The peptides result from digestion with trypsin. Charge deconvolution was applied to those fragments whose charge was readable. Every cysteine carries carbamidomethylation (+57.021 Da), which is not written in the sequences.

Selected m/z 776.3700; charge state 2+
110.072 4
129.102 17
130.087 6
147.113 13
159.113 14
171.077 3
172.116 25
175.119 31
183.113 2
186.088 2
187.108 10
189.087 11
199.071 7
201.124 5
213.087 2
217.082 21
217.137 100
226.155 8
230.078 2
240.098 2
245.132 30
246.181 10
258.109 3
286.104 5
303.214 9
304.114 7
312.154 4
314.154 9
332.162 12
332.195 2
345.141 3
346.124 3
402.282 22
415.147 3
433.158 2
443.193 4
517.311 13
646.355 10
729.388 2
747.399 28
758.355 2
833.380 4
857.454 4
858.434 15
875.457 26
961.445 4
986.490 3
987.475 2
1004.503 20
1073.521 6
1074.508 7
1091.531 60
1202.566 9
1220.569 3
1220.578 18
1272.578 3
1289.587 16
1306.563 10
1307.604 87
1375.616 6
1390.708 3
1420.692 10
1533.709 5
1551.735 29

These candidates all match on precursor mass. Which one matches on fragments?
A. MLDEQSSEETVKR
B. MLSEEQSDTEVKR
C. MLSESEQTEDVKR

It's C: MLSESEQTEDVKR.

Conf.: confident
Fragment matches:
175.119 → y_1
303.214 → y_2
402.282 → y_3
517.311 → y_4
646.355 → y_5
747.399 → y_6
875.457 → y_7
1004.503 → y_8
1091.531 → y_9
1220.578 → y_10
1307.604 → y_11
1420.692 → y_12
245.132 → b_2
332.162 → b_3
729.388 → y_6-18
857.454 → y_7-18
858.434 → y_7-17
986.490 → y_8-18
987.475 → y_8-17
1073.521 → y_9-18
1074.508 → y_9-17
1202.566 → y_10-18
1289.587 → y_11-18
314.154 → b_3-18
443.193 → b_4-18
217.137 → a_2
1551.735 → parent
183.113 → internal LS-18
189.087 → internal SE-28
199.071 → internal SE-18
201.124 → internal LS
217.082 → internal SE
240.098 → internal EQ-18
258.109 → internal EQ
286.104 → internal SES-18
304.114 → internal SES
345.141 → internal SEQ
346.124 → internal ESE
433.158 → internal SESE